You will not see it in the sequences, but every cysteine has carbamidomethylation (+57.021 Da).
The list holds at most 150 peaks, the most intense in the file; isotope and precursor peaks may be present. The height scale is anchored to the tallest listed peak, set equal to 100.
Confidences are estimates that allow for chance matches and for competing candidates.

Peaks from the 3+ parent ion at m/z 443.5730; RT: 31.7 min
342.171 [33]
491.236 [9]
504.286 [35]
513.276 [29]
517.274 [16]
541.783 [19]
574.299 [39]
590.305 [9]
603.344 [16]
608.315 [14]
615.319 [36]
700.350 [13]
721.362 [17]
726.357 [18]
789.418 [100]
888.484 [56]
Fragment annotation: 504.29 y4, 603.34 y5, 789.42 y7, 888.48 y8, 513.28 y9²⁺, 541.78 y10²⁺, 615.32 y11²⁺, 726.36 b7
Top candidate: VFGHVGEVTEVR
Estimated confidence: very high, 99%
Mods: none
Calculated monoisotopic mass: 1327.6884 Da
Mass error: +6.6 ppm
Cleavages seen: 7 of 11
Observed mass: 1327.697 Da

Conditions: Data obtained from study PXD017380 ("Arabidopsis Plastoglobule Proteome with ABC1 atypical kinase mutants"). The sample material stems from Arabidopsis thaliana. Sample conditions: strain: Col-0; time: 2.5 weeks growth; medium: soil, 16 hour photoperiod. The proteins had been digested by trypsin. Instrument = Q Exactive.